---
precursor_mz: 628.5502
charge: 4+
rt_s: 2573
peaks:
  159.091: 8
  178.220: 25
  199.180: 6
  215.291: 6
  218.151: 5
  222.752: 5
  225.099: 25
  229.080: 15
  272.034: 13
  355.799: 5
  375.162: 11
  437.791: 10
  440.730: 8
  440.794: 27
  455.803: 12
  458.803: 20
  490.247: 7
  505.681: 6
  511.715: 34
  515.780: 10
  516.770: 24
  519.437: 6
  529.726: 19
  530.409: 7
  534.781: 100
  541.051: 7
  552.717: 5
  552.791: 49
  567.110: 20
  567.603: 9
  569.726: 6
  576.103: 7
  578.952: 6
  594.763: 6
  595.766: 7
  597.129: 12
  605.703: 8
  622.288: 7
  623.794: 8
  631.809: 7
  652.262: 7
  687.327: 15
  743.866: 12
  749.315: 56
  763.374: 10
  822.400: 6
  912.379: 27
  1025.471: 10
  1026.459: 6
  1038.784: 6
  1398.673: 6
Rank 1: SHSFRAVC(cam)QDGKLIYPSC(cam)EEK (prob. 90%)
Modifications: carbamidomethylation on C8 and carbamidomethylation on C18; Molecular formula: C107H167N31O35S2; Monoisotopic mass: 2510.1682 Da; Share of listed intensity explained: 23%; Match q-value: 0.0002; Precursor neutral mass: 2510.172 Da; Residues the ladder does not order: S1-H2, S3-D10, G11-K12, S17-K21
Fragment assignments: y5 = 652.262, y6 = 749.315, y6^2+ = 375.162, y7 = 912.379, y8 = 1025.471, b2 = 225.099, b10^2+ = 594.763, b12^2+ = 687.327, b13^2+ = 743.866

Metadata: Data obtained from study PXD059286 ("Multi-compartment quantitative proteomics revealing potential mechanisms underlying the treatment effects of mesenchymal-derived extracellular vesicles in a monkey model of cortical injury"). The sample derives from Macaca mulatta. Conditions of this sample: material: depleted plasma; health: cortical injury of primary motor cortex; time: 14 days after injury (before second infusion). The protein sample was treated with trypsin for digestion. Acquisition: HCD on Orbitrap Fusion Lumos.